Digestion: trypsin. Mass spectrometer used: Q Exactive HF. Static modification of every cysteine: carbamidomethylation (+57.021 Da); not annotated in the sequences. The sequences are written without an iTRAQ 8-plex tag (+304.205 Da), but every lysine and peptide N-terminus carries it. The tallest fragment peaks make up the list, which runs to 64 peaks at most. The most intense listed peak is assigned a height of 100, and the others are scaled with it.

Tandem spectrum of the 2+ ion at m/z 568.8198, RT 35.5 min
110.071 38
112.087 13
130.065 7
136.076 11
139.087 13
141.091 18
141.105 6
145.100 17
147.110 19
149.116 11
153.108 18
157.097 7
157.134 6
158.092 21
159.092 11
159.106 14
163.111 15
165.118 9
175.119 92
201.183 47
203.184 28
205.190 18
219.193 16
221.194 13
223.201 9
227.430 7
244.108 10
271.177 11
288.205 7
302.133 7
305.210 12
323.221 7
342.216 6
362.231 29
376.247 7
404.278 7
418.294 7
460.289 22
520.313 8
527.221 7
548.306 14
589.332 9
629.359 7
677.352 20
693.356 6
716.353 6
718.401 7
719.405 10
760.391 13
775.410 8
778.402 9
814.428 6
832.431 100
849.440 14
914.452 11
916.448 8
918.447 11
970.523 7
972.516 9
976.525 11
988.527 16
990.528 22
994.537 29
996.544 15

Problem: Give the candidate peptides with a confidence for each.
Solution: GWETAIR, probability 99%

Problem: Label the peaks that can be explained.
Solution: y1 at 175.119; y2 at 288.205; y4 at 460.289; y5 at 589.332; y6 at 775.410; b1 at 362.231; b2 at 548.306; b3 at 677.352; b4 at 778.402; b5 at 849.440; y1-NH3 at 158.092; y2-NH3 at 271.177; y3-NH3 at 342.216; b4-H2O at 760.391; a2 at 520.313; internal ETA at 302.133; immonium R-NH3 at 112.087; immonium W at 159.092; whole tag at 305.210

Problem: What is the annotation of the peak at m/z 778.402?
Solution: m/z 778.402 represents b4, namely the first 4 residues (GWET), charge 1+.